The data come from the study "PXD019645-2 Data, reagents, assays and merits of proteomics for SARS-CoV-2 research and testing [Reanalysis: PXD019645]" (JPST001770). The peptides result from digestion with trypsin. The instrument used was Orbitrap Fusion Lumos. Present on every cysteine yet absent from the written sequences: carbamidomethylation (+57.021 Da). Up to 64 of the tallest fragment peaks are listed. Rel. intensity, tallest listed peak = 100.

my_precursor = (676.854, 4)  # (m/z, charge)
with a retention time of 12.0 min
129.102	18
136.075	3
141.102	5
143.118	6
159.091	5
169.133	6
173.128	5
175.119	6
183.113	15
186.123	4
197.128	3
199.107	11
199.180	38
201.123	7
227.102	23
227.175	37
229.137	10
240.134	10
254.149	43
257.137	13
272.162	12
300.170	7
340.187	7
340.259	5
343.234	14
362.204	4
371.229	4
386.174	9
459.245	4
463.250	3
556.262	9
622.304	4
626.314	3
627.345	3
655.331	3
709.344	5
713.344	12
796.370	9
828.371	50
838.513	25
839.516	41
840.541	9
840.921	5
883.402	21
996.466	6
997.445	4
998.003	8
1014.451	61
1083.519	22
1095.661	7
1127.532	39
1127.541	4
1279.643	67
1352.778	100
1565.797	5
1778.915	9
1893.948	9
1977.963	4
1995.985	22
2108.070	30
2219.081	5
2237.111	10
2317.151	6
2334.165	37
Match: ISAVPELTDVNTGKPVSLSSSYFHR
Confidence: firm, 99%
Also possible: none close
Modifications: none; Calculated monoisotopic mass: 2703.3868 Da; Matched intensity: 39%; Order not shown by the fragments: I1-S2, V10-N11, T12-K14, P15-V16, S17-L18, F23-H24
Annotation:
y11: 1279.643
b3-H2O: 254.149
y21: 2334.165
y19: 2108.070
y9: 1083.519
y7: 883.402
b2-H2O: 183.113
a4: 343.234
b3: 272.162
y20: 2237.111
y16: 1778.915
y6: 796.370
y17: 1893.948
int PELTD: 556.262
y18^2: 998.003
int PEL: 340.187
b2: 201.123
y21-NH3: 2317.151
y1: 175.119
a2: 173.128
y20-H2O: 2219.081
y14: 1565.797
y5: 709.344
y4: 622.304
y3: 459.245
b4: 371.229
y18-NH3: 1977.963
int PELTDV: 655.331
Y immonium: 136.075